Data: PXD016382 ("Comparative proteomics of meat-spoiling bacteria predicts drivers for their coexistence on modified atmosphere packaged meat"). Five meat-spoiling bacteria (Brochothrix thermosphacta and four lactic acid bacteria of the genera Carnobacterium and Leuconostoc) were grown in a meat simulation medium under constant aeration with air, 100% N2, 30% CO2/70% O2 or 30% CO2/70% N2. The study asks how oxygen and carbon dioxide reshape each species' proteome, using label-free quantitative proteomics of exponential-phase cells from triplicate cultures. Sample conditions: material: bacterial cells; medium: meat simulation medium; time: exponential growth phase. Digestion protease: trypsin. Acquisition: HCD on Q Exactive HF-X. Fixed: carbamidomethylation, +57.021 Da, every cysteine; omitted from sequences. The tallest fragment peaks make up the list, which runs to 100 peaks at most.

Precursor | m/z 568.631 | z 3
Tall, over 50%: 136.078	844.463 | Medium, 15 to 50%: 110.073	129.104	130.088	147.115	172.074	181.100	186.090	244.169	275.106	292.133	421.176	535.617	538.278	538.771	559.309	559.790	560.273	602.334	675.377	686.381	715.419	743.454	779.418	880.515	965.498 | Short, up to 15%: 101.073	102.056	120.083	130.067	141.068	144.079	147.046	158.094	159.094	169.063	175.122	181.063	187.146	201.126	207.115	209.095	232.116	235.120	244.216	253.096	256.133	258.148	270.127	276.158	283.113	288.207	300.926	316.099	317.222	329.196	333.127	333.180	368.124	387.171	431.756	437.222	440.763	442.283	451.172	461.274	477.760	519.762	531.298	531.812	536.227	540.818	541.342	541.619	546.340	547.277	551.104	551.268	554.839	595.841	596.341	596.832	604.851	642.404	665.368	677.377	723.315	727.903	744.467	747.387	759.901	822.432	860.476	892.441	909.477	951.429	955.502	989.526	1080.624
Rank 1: ANM(+15.99)YQSIHTTVIGPR
ID confidence: 99%
PTMs: oxidation on M3; Elemental formula: C73H118N22O23S; Theoretical neutral mass: 1702.8461 Da; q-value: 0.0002; Protein: GTP diphosphokinase (RAK27_05020, A0AAW9JR63); Position in protein: 305-319; Organism: Carnobacterium maltaromaticum; Precursor neutral mass: 1702.871 Da; Stretches of unproven order: A1-N2, S6-I7, G13-P14
Peak assignments: Imm-Y at 136.078, y7 at 743.454, b2 at 186.090, y12 2+ at 686.381, Imm-H at 110.073, y8 at 880.515, y11-NH3 2+ at 596.341, y6 at 642.404, y13 2+ at 759.901, y11-H2O 2+ at 595.841, y4 at 442.283, b2-NH3 at 169.063, y10 2+ at 540.818, y8 2+ at 440.763, y1 at 175.122, Imm-Q at 101.073, a2 at 158.094, y3 at 329.196, y12-H2O 2+ at 677.377, y11 2+ at 604.851, b3 at 333.127, y13-CH4SO 2+ at 727.903, y8-H2O 2+ at 431.756, y5 at 541.342, y10-H2O 2+ at 531.812, y10 at 1080.624, b3-NH3 at 316.099
Likely co-fragmented peptide: YQEIANEIR/2 at m/z 568.30, with y2 at 288.207, b2 at 292.133, b3 at 421.176, y4 at 531.298, y5 at 602.334, y6 at 715.419, y7 at 844.463